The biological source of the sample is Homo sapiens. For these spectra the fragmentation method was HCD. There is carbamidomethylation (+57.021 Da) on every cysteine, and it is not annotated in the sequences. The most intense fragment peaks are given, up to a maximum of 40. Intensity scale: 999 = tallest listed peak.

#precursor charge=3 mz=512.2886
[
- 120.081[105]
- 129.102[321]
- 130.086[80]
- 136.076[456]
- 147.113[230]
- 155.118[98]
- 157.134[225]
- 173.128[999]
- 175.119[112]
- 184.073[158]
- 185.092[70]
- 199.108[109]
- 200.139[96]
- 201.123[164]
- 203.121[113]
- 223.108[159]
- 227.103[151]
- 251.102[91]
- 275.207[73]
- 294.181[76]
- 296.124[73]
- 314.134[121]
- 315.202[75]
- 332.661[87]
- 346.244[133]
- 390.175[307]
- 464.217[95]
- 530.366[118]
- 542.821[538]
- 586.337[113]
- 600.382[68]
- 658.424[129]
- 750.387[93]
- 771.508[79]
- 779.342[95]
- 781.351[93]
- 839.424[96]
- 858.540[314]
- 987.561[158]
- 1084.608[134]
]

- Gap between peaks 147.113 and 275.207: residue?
  The gap comes to 128.094. The residue that fits is lysine (K), residue mass 128.095.

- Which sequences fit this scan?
  SLYSPESIQAIAKK (very strong)

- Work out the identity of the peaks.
  147.113 y1, 275.207 y2, 346.244 y3, 530.366 y5, 658.424 y6, 771.508 y7, 858.540 y8, 542.821 y10++, 586.337 y11++, 201.123 b2, 129.102 y1-H2O, 130.086 y1-NH3, 173.128 a2, 185.092 int. SP, 199.108 int. PE-CO, 200.139 int. AK, 223.108 int. YS-CO, 227.103 int. PE, 251.102 int. YS, 296.124 int. SPE-H2O, 314.134 int. SPE, 136.076 immonium Y

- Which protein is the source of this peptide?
  D-beta-hydroxybutyrate dehydrogenase, mitochondrial (BDH1, Q02338), residues 246 to 259.

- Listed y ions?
  y1, y2, y3, y5, y6, y7, y8, y10 and y11.

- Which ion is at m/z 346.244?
  The m/z 346.244 peak is y3, meaning the last 3 residues (AKK), charge 1+.

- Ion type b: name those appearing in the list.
  b2.